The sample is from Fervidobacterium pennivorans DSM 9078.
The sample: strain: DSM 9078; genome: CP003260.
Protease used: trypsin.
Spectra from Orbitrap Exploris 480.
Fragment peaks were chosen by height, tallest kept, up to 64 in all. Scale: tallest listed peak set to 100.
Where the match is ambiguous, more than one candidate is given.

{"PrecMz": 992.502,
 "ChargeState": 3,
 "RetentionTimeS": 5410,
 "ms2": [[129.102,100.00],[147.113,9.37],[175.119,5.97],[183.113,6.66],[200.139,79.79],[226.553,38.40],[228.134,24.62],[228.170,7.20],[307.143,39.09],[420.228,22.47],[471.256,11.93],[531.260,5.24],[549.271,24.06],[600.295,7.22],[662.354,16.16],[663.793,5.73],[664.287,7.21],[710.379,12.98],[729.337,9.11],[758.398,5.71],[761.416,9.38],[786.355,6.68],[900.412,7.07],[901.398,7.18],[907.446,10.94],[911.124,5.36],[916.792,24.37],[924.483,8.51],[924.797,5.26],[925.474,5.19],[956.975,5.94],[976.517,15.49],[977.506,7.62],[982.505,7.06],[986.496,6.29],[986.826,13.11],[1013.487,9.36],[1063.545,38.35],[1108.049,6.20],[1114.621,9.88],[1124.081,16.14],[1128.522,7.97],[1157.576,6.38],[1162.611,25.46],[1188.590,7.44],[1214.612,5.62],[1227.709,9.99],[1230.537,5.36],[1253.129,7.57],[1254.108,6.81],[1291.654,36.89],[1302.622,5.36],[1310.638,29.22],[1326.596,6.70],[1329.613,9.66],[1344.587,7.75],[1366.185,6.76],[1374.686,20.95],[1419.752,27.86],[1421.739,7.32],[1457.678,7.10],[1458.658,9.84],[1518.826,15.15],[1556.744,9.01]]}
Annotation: 129.102: y1-H2O; 147.113: y1; 200.139: a2; 228.134: b2; 228.170: internal VK; 307.143: y2; 420.228: y3; 471.256: b4; 531.260: y4-H2O; 549.271: y4; 600.295: b5; 662.354: y5; 663.793: b12-H2O(2+); 664.287: b12-NH3(2+); 710.379: y12(2+); 729.337: b6; 761.416: y6; 786.355: b7; 900.412: b8; 907.446: b16(2+); 916.792: y24(3+); 924.483: y16(2+); 956.975: b17(2+); 976.517: y8; 986.496: precursor-H2O(3+); 986.826: precursor-NH3(3+); 1013.487: b9; 1063.545: y9; 1108.049: b20(2+); 1124.081: y20(2+); 1128.522: b10; 1157.576: b21(2+); 1162.611: y10; 1188.590: y21(2+); 1253.129: y22(2+); 1291.654: y11; 1310.638: y23(2+); 1326.596: b12-H2O; 1344.587: b12; 1366.185: y24-NH3(2+); 1374.686: y24(2+); 1419.752: y12; 1457.678: b13; 1518.826: y13; 1556.744: b14
Suggested sequence: NIKDEEGNIDESIVKEVSSQVIELC[Carbamidomethyl]K (almost certain)
PTMs: carbamidomethylation on C25 | Explained intensity: 83% | Protein: Serine hydroxymethyltransferase (glyA, H9UAC1) | Position in protein: 388-413 | Observed mass: 2974.484 Da | Order not fixed by the main ion series: N1-I2, E11-S12, S19-Q20